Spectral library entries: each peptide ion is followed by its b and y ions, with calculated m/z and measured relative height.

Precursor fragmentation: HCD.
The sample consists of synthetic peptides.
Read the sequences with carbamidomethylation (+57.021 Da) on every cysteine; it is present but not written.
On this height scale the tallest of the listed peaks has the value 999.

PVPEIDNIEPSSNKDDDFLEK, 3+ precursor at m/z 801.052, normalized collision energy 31
147.113: 303 "y1" | 197.128: 999 "b2" | 276.155: 263 "y2" | 294.181: 51 "b3" | 326.171: 69 "y5++" |
389.239: 114 "y3" | 423.224: 128 "b4" | 505.245: 35 "y8++" | 536.308: 324 "y4" | 649.299: 51 "y11++" |
651.335: 178 "y5" | 697.825: 693 "y12++" | 762.347: 115 "y13++" | 765.378: 57 "b7" | 766.362: 165 "y6" |
818.889: 84 "y14++" | 875.910: 122 "y15++" | 878.462: 132 "b8" | 881.389: 212 "y7" | 933.424: 322 "y16++" |
989.966: 350 "y17++" | 1009.484: 90 "y8" | 1054.487: 165 "y18++" | 1103.013: 756 "y19++" | 1210.559: 60 "y10" |
1394.643: 556 "y12" | 1523.686: 131 "y13"

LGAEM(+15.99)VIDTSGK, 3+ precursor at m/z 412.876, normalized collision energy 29
147.113: 413 "y1" | 171.113: 320 "b2" | 204.134: 410 "y2" | 242.150: 172 "b3" | 291.166: 336 "y3" |
360.200: 99 "y7++" | 371.193: 560 "b4" | 392.214: 176 "y4" | 507.241: 473 "y5" | 518.228: 999 "b5" |
617.296: 587 "b6" | 620.325: 237 "y6" | 719.393: 66 "y7"

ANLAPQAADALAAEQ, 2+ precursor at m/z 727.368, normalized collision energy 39
147.076: 786 "y1" | 186.087: 999 "b2" | 276.119: 76 "y2" | 299.171: 619 "b3" | 347.156: 48 "y3" |
370.208: 117 "b4" | 418.193: 16 "y4" | 467.261: 17 "b5" | 595.320: 21 "b6" | 666.357: 27 "b7" |
737.394: 10 "b8" | 852.421: 44 "b9" | 923.458: 57 "b10" | 1036.542: 18 "b11"

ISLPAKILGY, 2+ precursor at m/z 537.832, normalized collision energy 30
182.081: 119 "y1" | 201.123: 274 "b2" | 239.103: 129 "y2" | 314.207: 13 "b3" | 352.187: 15 "y3" |
381.231: 699 "y7++" | 437.773: 109 "y8++" | 465.271: 15 "y4" | 593.366: 81 "y5" | 610.392: 65 "b6" |
664.403: 111 "y6" | 723.476: 98 "b7" | 761.456: 999 "y7" | 836.560: 35 "b8" | 874.540: 102 "y8" |
893.582: 16 "b9" | 961.572: 105 "y9"